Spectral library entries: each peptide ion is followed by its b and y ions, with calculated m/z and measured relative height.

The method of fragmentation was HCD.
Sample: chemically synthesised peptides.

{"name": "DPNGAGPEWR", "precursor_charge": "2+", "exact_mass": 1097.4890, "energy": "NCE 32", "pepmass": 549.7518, "productMz": [175.119,213.087,322.661,327.130,361.198,384.151,455.188,490.241,492.238,512.210,587.294,644.315,715.352,738.305,772.374,886.417], "intensity": [14,14,4,7,36,13,10,1,12,3,33,100,32,1,80,46], "ann": ["y1","b2","y5²⁺","b3","y2","b4","b5","y3","y9²⁺","b6","y4","y5","y6","b8","y7","y8"]}

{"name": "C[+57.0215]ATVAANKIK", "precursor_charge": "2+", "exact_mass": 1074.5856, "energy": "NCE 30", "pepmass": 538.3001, "productMz": [147.113,232.075,260.197,333.123,388.292,422.766,432.191,458.285,502.335,573.372,574.265,644.409,743.477,844.525,915.562,929.487], "intensity": [27,61,6,48,3,6,6,7,9,29,3,75,50,100,14,9], "ann": ["y1","b2","y2","b3","y3","y8²⁺","b4","y9²⁺","y4","y5","b6","y6","y7","y8","y9","b9"]}

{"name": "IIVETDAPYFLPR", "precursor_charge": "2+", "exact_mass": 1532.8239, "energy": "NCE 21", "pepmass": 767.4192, "productMz": [175.119,227.175,272.172,326.244,385.256,396.724,455.286,532.324,540.280,556.334,604.801,654.335,671.361,695.388,710.877,742.398,792.440,863.477,978.504,1002.514,1079.552,1149.583,1208.595,1262.667,1307.663,1420.747], "intensity": [2,97,44,35,24,1,27,7,5,14,4,47,19,3,5,33,100,37,40,2,60,9,53,9,61,1], "ann": ["y1","b2","y2","b3","y3","y6²⁺","b4","y4","y9²⁺","b5","y10²⁺","y11²⁺","b6","y5","y12²⁺","b7","y6","y7","y8","b9","y9","b10","y10","b11","y11","y12"]}

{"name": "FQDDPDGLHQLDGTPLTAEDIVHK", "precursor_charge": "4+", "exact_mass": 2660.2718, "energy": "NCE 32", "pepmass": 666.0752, "productMz": [147.113,276.134,284.172,370.701,383.240,391.161,406.219,456.743,496.324,506.188,561.811,577.249,611.351,633.791,691.305,698.359,719.371,719.815,740.394,770.339,811.431,875.408,887.460,888.373,912.479,1025.563,1078.553,1122.615,1266.575,1539.671], "intensity": [15,55,43,3,17,12,7,15,14,17,48,2,25,6,6,2,2,8,42,24,59,2,2,3,100,16,3,26,5,3], "ann": ["y1","b2","y2","y6²⁺","y3","b3","y7²⁺","y8²⁺","y4","b4","y10²⁺","b10²⁺","y5","b11²⁺","b12²⁺","y13²⁺","y20³⁺","b13²⁺","y6","b14²⁺","y7","b16²⁺","y16²⁺","b8","y8","y9","y20²⁺","y10","b11","b14"]}

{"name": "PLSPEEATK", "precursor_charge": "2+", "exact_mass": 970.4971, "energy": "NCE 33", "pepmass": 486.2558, "productMz": [147.113,211.144,248.160,298.176,319.198,337.671,381.187,448.240,524.271,577.283,653.314,674.336,724.351,761.368,874.452], "intensity": [14,44,11,22,18,8,2,18,2,7,3,60,1,100,33], "ann": ["y1","b2","y2","b3","y3","y6²⁺","y7²⁺","y4","b5","y5","b6","y6","b7","y7","y8"]}

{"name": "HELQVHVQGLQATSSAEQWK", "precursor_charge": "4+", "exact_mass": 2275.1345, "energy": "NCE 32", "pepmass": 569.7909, "productMz": [147.113,267.109,331.169,333.192,372.693,374.685,380.193,381.209,418.201,422.227,423.895,447.574,461.251,481.256,486.257,508.251,514.767,571.309,590.293,607.320,635.339,661.330,670.857,721.381,744.379,748.362,835.394,843.447,936.442,971.506,972.482,1007.479,1028.527,1141.611,1269.670], "intensity": [11,20,2,21,20,3,3,1,2,7,3,3,10,10,26,5,95,100,25,13,100,34,49,4,10,47,67,10,16,7,4,8,2,7,2], "ann": ["y1","b2","y5²⁺","y2","b6²⁺","y6²⁺","b3","b10³⁺","y7²⁺","b7²⁺","b11³⁺","b12³⁺","y3","b13³⁺","b8²⁺","b4","b9²⁺","b10²⁺","y4","b5","b11²⁺","y5","b12²⁺","b13²⁺","b6","y6","y7","b7","y8","b8","b18²⁺","y9","b9","b10","b11"]}

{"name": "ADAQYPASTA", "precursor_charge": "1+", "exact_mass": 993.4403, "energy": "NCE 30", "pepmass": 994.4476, "productMz": [187.071,258.108,278.135,386.167,446.225,549.230,609.288,646.283,717.320,804.352], "intensity": [6,8,12,24,100,20,26,3,4,3], "ann": ["b2","b3","y3","b4","y5","b5","y6","b6","b7","b8"]}

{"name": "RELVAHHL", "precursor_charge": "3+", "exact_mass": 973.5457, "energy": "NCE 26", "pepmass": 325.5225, "productMz": [132.102,203.614,239.132,269.161,286.151,288.666,399.235,406.220,477.257,498.303,569.341,576.325,706.399], "intensity": [3,4,7,64,56,3,100,17,34,18,5,6,17], "ann": ["y1","y3²⁺","y4²⁺","y2","b2","y5²⁺","b3","y3","y4","b4","b5","y5","b6"]}

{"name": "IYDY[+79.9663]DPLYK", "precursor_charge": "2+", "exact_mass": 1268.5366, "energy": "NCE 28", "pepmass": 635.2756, "productMz": [147.113,277.155,310.176,392.182,423.260,497.202,520.313,578.734,635.340,750.238,847.291,878.370,960.375,993.396,1123.438,1156.460], "intensity": [9,12,16,3,1,1,52,35,45,6,10,18,1,100,1,57], "ann": ["y1","b2","y2","b3","y3","y7²⁺","y4","y8²⁺","y5","b5","b6","y6","b7","y7","b8","y8"]}

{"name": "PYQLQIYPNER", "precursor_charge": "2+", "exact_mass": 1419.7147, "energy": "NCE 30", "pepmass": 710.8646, "productMz": [175.119,261.123,304.162,389.182,418.204,502.266,515.257,630.325,678.321,743.409,791.405,906.472,919.463,1032.547,1160.606,1323.669], "intensity": [10,22,2,33,3,29,66,15,100,8,85,4,91,60,4,1], "ann": ["y1","b2","y2","b3","y3","b4","y4","b5","y5","b6","y6","b7","y7","y8","y9","y10"]}

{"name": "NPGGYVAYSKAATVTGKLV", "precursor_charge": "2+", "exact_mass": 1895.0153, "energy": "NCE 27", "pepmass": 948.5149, "productMz": [212.103,231.170,269.124,326.146,359.265,416.287,489.209,517.334,588.278,616.403,659.315,717.451,740.875,769.386,788.488,814.456,822.378,833.433,842.967,859.525,889.975,891.493,909.410,987.620,1037.505,1074.652,1108.542,1179.579,1237.715,1280.627,1308.752,1379.695,1407.821,1480.743,1537.765,1570.884,1627.905], "intensity": [18,4,4,14,8,15,26,22,29,8,20,8,6,4,5,8,10,42,17,7,100,55,5,6,5,16,8,8,20,7,32,13,16,5,3,3,5], "ann": ["b2","y2","b3","b4","y3","y4","b5","y5","b6","y6","b7","y7","b15²⁺","b16²⁺","y8","y16²⁺","b8","b17²⁺","y17²⁺","y9","b18²⁺","y18²⁺","b9","y10","b10","y11","b11","b12","y12","b13","y13","b14","y14","b15","b16","y15","y16"]}

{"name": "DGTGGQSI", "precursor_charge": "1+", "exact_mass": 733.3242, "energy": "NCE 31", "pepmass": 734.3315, "productMz": [132.102,219.134,274.103,331.125,347.193,388.146,516.205,603.237], "intensity": [41,64,100,48,86,52,93,70], "ann": ["y1","y2","b3","b4","y3","b5","b6","b7"]}

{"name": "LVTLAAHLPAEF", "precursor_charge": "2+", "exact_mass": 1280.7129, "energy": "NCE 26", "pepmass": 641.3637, "productMz": [166.086,213.160,314.207,463.219,558.824,576.303,784.399,819.509,855.436,968.520,987.599,1069.568,1116.641], "intensity": [61,60,26,27,13,19,22,23,42,29,22,100,39], "ann": ["y1","b2","b3","y4","b11²⁺","y5","y7","b8","y8","y9","b10","y10","b11"]}

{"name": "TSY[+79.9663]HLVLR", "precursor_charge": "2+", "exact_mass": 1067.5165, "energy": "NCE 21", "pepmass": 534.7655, "productMz": [175.119,189.087,288.203,387.271,432.117,440.726,484.242,500.355,569.176,637.414,682.260,781.328,880.444,894.412], "intensity": [46,14,51,56,17,100,72,43,26,43,44,51,38,36], "ann": ["y1","b2","y2","y3","b3","y6²⁺","y7²⁺","y4","b4","y5","b5","b6","y6","b7"]}